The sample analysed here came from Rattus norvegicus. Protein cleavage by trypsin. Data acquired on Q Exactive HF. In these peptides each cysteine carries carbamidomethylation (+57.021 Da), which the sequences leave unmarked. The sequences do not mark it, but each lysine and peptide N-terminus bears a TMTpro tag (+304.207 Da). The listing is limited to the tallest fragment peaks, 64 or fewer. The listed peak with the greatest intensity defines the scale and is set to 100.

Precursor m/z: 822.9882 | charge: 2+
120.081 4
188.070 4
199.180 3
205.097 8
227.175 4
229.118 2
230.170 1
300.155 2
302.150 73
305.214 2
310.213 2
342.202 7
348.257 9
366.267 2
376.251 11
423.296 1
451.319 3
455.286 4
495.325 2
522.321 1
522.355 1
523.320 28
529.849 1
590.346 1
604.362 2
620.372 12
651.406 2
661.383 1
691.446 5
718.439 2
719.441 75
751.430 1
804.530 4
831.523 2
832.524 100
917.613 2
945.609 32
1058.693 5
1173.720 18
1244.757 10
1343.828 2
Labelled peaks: 205.097 [y1 +W]; 302.150 [y2 +P]; 376.251 [b1 +A]; 523.320 [b2 +F]; 620.372 [b3 +P]; 719.441 [b4 +V]; 832.524 [b5 +L]; 945.609 [b6 +L]; 1058.693 [b7 +L]; 1173.720 [b8 +D]; 1244.757 [b9 +A]; 1343.828 [b10 +V]; 348.257 [a1]; 495.325 [a2]; 691.446 [a4]; 804.530 [a5]; 917.613 [a6]; 199.180 [int(LL-CO)]; 227.175 [int(LL)]; 229.118 [int(LD)]; 300.155 [int(LDA)]; 310.213 [int(PVL)]; 342.202 [int(LLD)]; 423.296 [int(PVLL)]; 455.286 [int(LLLD)]; 651.406 [int(PVLLLD)]; 120.081 [immonium F]; 305.214 [cleaved tag]
ID: AFPVLLLDAVPW
Match probability: 0.99
PTMs: only the fixed ones; Theoretical neutral mass: 1643.9612 Da; Precursor mass error: +0.4 ppm; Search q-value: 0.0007; Organism: Rattus norvegicus